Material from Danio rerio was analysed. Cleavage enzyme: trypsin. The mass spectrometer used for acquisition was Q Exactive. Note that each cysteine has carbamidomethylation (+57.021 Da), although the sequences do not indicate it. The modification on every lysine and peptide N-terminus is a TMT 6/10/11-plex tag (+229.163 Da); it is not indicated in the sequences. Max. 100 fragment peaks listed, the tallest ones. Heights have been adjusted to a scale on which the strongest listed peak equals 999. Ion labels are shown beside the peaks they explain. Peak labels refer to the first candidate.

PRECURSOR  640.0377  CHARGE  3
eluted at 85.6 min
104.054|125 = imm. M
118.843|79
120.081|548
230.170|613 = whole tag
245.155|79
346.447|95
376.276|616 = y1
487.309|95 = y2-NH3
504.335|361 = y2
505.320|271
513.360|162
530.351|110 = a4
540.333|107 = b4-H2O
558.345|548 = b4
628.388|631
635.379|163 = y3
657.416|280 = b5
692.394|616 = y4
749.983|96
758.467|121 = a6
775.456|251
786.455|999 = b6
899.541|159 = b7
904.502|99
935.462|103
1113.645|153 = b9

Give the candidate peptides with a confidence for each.
LGGTVELVDIGMQK
Confidence in the match: 99%

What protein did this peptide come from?
Cytosolic non-specific dipeptidase isoform X1 (cndp2, A0AC58HXJ6), residues 55 to 68.

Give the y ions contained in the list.
y1, y2, y3 and y4.